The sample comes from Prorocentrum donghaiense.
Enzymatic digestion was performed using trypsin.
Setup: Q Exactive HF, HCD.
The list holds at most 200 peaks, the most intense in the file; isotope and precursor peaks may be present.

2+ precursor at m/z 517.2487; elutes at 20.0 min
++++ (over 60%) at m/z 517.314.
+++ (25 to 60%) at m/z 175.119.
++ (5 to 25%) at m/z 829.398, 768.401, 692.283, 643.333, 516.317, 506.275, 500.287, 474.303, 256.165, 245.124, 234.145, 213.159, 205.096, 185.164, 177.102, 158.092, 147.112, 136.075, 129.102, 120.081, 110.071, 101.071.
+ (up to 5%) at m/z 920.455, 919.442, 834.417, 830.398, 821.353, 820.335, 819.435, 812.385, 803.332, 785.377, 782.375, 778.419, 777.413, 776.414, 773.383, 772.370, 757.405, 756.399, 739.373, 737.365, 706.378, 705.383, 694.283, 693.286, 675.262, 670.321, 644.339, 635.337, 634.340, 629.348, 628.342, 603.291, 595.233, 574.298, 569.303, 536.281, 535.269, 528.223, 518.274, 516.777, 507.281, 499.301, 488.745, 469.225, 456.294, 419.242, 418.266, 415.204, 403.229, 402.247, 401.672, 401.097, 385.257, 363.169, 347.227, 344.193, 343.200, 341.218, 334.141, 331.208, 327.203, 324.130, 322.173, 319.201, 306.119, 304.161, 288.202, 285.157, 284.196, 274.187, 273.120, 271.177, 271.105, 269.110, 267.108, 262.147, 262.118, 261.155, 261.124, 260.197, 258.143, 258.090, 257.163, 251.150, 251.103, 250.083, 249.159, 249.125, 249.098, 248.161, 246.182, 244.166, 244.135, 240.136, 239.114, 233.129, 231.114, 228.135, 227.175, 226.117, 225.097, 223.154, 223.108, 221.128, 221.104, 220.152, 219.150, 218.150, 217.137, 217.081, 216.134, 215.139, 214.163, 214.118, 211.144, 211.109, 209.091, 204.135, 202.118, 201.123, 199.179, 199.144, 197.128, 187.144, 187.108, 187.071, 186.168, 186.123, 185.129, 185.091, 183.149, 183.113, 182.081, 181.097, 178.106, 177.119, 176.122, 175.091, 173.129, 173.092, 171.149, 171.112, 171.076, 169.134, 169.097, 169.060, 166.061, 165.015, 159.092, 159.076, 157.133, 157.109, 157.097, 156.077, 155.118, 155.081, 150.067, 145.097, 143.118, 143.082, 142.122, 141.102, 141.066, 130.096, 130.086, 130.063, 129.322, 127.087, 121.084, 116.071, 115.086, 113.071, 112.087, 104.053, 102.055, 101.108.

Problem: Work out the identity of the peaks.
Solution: immonium E (102.055) | immonium M (104.053) | immonium H (110.071) | immonium R-NH3 (112.087) | immonium F (120.081) | immonium F isotope (121.084) | y1-H2O (157.109) | y1-NH3 (158.092) | y1 (175.119) | y1 isotope (176.122) | a2 (177.102) | a2 isotope (178.106) | b2 (205.096) | y4-NH3++ (245.124) | b3 (262.118) | y2-NH3 (271.177) | y2 (288.202) | int GEH-H2O (306.119) | y5++ (322.173) | int GEH (324.130) | int FGE (334.141) | y7++ (415.204) | y3 (419.242) | int HSMI (469.225) | y4 (506.275) | y4 isotope (507.281) | b5 (528.223) | y5 (643.333) | y5 isotope (644.339) | y6 (772.370) | y7 (829.398) | y7 isotope (830.398)

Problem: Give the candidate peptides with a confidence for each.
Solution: GFGEHSMIR
Confidence: 0.99

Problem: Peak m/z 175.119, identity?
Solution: Peak m/z 175.119 -> y1: the last residue (R), charge 1+.